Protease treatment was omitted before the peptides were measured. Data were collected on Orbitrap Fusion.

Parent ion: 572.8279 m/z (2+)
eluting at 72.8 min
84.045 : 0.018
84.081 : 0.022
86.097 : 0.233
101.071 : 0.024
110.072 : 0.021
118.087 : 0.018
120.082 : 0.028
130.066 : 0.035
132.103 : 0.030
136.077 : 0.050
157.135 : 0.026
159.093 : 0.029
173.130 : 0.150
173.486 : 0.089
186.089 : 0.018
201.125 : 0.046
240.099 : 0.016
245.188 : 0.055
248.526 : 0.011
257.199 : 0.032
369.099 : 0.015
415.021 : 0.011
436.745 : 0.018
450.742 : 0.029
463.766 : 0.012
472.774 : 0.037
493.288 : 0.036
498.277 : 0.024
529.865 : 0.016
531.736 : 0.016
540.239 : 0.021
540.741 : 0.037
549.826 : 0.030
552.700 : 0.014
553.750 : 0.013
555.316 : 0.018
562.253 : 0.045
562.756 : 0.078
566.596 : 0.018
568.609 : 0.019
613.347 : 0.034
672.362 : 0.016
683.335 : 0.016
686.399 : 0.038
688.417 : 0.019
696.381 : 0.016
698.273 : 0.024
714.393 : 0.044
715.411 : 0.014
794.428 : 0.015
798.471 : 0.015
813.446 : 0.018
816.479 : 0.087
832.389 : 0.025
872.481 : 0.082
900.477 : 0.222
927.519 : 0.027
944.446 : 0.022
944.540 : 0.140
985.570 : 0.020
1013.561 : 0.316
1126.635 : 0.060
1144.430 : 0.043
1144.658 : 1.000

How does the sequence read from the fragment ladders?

Precursor m/z = 572.8279, charge = 2+, neutral mass = 1143.641 Da.

y series | from C-terminus | start H2O + H+ (19.018):
y1 132.103: +113.085 = L/I
y2 245.188: +113.085 = L/I
y? 688.417: +443.229 = an unassigned stretch
y? 816.479: +128.062 = Q
y? 944.540: +128.061 = Q
MH+ - last y ion: 200.11 = a gap consistent with L/I + S, or T + V

b ions: N-terminus first, starting mass one proton (1.007):
b2 201.125: +200.118 = a gap consistent with L/I + S, or T + V
b? 613.347: +412.222 = an unassigned stretch
b? 714.393: +101.046 = T
b? 900.477: +186.084 = W
b? 1013.561: +113.084 = L/I
(MH+ - H2O) less the final b ion: 113.08 = L/I

Given the precursor mass, the b ion at 613.347 and the y ion at 688.417 break bonds that are 156.11 apart: R

The steps fix <200.118>QQRTWLL, where a mass stands for residues that they leave open. L is written for L/I.

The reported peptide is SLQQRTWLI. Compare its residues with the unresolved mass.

SL accounts for the 200.118 gap (calc. 200.116).
The whole peptide comes to 1143.640 Da, against 1143.641 measured.

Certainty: 0.99
Peaks accounted for: imm. Q-NH3 at 84.05, imm. L/I at 86.10, imm. Q at 101.07, y1 at 132.10, imm. W at 159.09, a2 at 173.13, b2 at 201.13, y2 at 245.19, b7++ at 450.74, y7-H2O++ at 463.77, y7++ at 472.77, b8-H2O++ at 498.28, b5 at 613.35, a6 at 686.40, y5 at 688.42, b6-H2O at 696.38, b6 at 714.39, y6-H2O at 798.47, y6 at 816.48, a7 at 872.48, b7 at 900.48, y7-NH3 at 927.52, y7 at 944.54, a8 at 985.57, b8 at 1013.56, precursor at 1144.66